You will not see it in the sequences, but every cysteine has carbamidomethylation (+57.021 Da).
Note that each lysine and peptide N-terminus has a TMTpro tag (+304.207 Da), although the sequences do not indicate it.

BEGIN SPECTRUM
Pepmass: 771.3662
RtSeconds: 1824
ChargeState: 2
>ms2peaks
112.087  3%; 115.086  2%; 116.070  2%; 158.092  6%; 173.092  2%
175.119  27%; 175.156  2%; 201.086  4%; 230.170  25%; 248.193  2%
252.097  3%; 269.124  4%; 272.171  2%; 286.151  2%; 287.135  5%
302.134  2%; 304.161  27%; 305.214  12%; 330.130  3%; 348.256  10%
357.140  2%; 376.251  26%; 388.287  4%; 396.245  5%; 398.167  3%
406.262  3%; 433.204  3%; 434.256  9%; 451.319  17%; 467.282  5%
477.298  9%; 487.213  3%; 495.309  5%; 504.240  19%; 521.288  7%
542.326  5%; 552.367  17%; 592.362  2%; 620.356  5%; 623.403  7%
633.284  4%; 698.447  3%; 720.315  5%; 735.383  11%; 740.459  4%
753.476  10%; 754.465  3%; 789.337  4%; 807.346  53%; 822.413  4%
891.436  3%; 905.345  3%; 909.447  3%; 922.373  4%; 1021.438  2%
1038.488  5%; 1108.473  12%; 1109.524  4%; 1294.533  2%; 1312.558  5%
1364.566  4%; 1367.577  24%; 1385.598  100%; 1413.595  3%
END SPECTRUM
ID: ESVDSSEAEER (0.99)
Modifications: only the fixed ones; Elemental formula: C55[13C]7H101N15[15N]2O28; Bond coverage: 10 of 10; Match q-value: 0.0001; Neutral mass: 1540.718 Da; Residues whose order the peaks leave open: none
Fragment ions: 112.087 imm. R-NH3 | 158.092 y1-NH3+ | 173.092 EA-CO internal | 175.119 y1+ | 201.086 EA internal | 286.151 y2-H2O+ | 287.135 y2-NH3+ | 302.134 SVD internal | 304.161 y2+ | 305.214 whole tag | 330.130 EAE internal | 406.262 a1+ | 433.204 y3+ | 434.256 b1+ | 487.213 y4-NH3+ | 504.240 y4+ | 521.288 b2+ | 592.362 a3+ | 620.356 b3+ | 633.284 y5+ | 720.315 y6+ | 735.383 b4+ | 789.337 y7-H2O+ | 807.346 y7+ | 822.413 b5+ | 891.436 b6-H2O+ | 905.345 y8-NH3+ | 909.447 b6+ | 922.373 y8+ | 1021.438 y9+ | 1038.488 b7+ | 1108.473 y10+ | 1109.524 b8+

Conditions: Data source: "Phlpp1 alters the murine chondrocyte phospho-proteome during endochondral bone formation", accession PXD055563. The sample was taken from Mus musculus. Conditions of this sample: material: chondrocytes; extract: total protein (unenriched); fraction: 10. The peptides result from digestion with trypsin. The peptides were measured on Orbitrap Fusion Lumos.